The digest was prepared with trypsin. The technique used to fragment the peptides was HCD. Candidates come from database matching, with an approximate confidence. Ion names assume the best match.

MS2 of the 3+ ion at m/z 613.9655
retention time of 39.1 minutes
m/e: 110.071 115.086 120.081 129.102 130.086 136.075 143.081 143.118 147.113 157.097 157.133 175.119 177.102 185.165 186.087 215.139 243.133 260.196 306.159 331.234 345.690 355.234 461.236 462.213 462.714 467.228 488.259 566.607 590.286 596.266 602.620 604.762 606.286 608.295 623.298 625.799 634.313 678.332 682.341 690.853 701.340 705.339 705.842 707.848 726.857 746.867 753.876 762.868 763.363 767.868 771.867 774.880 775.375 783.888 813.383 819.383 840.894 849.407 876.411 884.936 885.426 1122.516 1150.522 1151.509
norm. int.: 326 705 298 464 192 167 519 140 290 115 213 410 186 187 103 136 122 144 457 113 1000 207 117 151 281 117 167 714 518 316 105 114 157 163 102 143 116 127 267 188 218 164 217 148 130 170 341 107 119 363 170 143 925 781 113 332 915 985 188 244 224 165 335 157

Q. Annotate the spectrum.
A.
* 115.086 = a2
* 136.075 = immonium Y
* 143.081 = b2
* 175.119 = y1
* 215.139 = internal EL-28
* 243.133 = internal EL
* 306.159 = y2
* 345.690 = y5^2
* 488.259 = y7^2
* 566.607 = y13^3
* 590.286 = y14^3
* 608.295 = parent-17^3
* 625.799 = y9-17^2
* 634.313 = y9^2
* 682.341 = y10-17^2
* 690.853 = y10^2
* 746.867 = y11-17^2
* 767.868 = b13^2
* 774.880 = y12-18^2
* 775.375 = y12-17^2
* 783.888 = y12^2
* 840.894 = y13-17^2
* 849.407 = y13^2
* 876.411 = y14-17^2
* 1122.516 = a10
* 1150.522 = b10

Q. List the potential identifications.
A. AAMGELYEREVREMR (near certain)